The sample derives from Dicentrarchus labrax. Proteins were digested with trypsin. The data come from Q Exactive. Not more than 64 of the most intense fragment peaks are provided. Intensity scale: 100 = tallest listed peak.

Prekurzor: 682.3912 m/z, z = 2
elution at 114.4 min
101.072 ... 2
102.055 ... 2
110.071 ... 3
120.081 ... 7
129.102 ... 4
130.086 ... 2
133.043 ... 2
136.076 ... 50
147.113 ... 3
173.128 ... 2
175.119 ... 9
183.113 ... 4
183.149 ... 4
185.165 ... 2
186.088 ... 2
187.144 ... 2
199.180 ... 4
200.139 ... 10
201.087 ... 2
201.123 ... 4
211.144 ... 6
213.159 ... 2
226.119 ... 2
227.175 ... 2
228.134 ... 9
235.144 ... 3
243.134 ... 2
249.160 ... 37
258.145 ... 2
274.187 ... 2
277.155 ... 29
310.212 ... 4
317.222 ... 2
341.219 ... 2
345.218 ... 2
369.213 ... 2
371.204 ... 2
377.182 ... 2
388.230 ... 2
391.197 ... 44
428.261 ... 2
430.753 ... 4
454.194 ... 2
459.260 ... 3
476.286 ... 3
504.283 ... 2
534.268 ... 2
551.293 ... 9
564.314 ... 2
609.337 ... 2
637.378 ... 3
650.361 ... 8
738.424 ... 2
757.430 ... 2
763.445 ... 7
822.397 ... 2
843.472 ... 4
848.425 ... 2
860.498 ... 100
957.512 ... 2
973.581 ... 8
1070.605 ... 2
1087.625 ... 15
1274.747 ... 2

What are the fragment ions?
- immonium Y, 136.076
- y1, 175.119
- internal LP-CO, 183.149
- internal LV-CO, 185.165
- internal LN-CO, 200.139
- internal LP, 211.144
- internal LV, 213.159
- internal LN, 228.134
- a2, 249.160
- y2, 274.187
- b2, 277.155
- internal PLV, 310.212
- internal LNL, 341.219
- y3-NH3, 371.204
- internal VYN, 377.182
- y3, 388.230
- b3, 391.197
- y7^2, 430.753
- a4, 476.286
- b4, 504.283
- y4-NH3, 534.268
- y4, 551.293
- y5, 650.361
- y6, 763.445
- y7-NH3, 843.472
- y7, 860.498
- y8, 973.581
- y9-NH3, 1070.605
- y9, 1087.625

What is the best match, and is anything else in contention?
YLNLPLVYNVR 99%

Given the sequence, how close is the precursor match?
Theoretical m/z = 682.3903, thus error = +1.4 ppm.

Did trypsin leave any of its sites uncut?
None were missed.

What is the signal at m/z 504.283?
The signal at m/z 504.283 corresponds to b4, namely the first 4 residues (YLNL), charge 1+.